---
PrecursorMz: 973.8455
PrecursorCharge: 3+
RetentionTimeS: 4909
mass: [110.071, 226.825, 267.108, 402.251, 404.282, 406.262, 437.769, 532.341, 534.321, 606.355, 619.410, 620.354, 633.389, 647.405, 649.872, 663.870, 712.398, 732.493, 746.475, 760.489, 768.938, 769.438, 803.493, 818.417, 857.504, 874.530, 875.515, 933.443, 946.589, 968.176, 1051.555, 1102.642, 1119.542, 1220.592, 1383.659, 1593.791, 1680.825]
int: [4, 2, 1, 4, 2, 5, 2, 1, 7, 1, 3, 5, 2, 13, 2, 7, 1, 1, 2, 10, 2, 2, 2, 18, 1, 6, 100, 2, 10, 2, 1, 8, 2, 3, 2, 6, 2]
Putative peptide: [+304.2071]-VQTLGAVEHSPLYTSVDPLQSMSR
Probability: 0.99
Alternatives: none in contention
Modified residues: a TMTpro tag on the N-terminus | Chemical formula: C121[13C]7H208N32[15N]2O41S | Monoisotopic mass: 2918.5132 Da | Mass error: +0.5 ppm | Residues whose order the peaks leave open: V7-E8, S15-V16, P18-R24
Peak identities:
110.071,immonium H
404.282,b1+
532.341,b2+
620.354,b9++
633.389,b3+
663.870,b10++
712.398,b11++
746.475,b4+
768.938,b12++
769.438,b12++ isotope
803.493,b5+
818.417,y7+
857.504,b6-NH3+
874.530,b6+
933.443,y8+
968.176,precursor-NH3+++
1051.555,b17++
1102.642,b8+
1119.542,y10+
1220.592,y11+
1383.659,y12+
1593.791,y14+
1680.825,y15+

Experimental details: Digested with trypsin. The mass spectrometer used for acquisition was Orbitrap Fusion Lumos.